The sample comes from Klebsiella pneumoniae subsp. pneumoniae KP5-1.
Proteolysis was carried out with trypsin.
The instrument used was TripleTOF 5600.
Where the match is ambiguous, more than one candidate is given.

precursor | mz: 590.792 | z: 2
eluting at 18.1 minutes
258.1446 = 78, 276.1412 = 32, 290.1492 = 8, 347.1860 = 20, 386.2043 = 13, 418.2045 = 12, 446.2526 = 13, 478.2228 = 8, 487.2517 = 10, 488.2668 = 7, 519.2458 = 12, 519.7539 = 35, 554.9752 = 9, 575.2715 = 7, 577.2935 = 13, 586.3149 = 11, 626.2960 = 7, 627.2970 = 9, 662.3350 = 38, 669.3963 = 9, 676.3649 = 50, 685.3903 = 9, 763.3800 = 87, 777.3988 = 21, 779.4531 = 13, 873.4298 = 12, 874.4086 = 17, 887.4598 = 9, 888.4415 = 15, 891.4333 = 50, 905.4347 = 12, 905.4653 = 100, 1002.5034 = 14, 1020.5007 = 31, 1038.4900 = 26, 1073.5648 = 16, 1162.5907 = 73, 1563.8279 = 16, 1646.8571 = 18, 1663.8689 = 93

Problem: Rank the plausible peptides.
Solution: AAFQTSEVAEK
Certainty: high, 99%

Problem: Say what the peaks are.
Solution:
* 763.3800 = y7
* 258.1446 = y2-H2O
* 891.4333 = y8
* 662.3350 = y6
* 519.7539 = y9++
* 1020.5007 = y9-H2O
* 1038.4900 = y9
* 347.1860 = y3
* 874.4086 = y8-NH3
* 888.4415 = b9-NH3
* 446.2526 = y4
* 519.2458 = b5
* 418.2045 = b4
* 873.4298 = y8-H2O
* 905.4347 = b9
* 887.4598 = b9-H2O
* 290.1492 = b3

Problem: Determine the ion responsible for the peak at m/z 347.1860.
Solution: You are looking at y3 at m/z 347.1860, which corresponds to the last 3 residues (AEK), charge 1+.